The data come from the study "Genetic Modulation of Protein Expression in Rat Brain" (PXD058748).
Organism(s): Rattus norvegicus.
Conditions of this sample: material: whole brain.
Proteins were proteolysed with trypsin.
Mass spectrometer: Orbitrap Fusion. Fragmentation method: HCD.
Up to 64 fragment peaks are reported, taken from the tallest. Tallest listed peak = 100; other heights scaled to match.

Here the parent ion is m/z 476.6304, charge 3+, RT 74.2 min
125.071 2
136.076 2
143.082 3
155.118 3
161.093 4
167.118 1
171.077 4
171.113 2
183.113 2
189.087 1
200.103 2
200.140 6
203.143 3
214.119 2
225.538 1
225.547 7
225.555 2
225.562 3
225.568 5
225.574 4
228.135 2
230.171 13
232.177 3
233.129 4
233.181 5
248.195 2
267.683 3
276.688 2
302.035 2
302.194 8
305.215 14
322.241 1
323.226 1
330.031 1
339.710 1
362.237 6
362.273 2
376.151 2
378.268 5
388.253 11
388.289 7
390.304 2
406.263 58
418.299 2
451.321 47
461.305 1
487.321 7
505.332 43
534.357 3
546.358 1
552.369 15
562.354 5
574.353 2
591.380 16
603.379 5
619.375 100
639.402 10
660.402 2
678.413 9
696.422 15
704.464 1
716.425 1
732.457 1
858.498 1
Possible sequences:
* (tmtpro)-TVNIGSTK(tmtpro), confident, 99%
Elemental formula: C50[13C]14H112N12[15N]4O19
Mass error: +3.7 ppm
Explained intensity: 75%
Bond coverage: 7 of 7
From protein: Semaphorin-7A (Sema7a, A6J4Y5)
Protein's organism: Rattus norvegicus
Matched peaks:
  619.375 b3
  406.263 b1
  451.321 y1
  505.332 b2
  591.380 a3
  552.369 y2
  696.422 y4
  305.215 intact tag
  639.402 y3
  678.413 y4-H2O
  487.321 b2-H2O
  200.140 internal NI-CO
  378.268 a1
  161.093 internal ST-CO
  171.077 internal ST-H2O
  534.357 y2-H2O
  267.683 y2-H2O 2+
  276.688 y2 2+
  228.135 internal NI
  214.119 internal VN
  171.113 internal IG
  704.464 a4
  858.498 b6-H2O
  732.457 b4
  189.087 internal ST
  339.710 y4-H2O 2+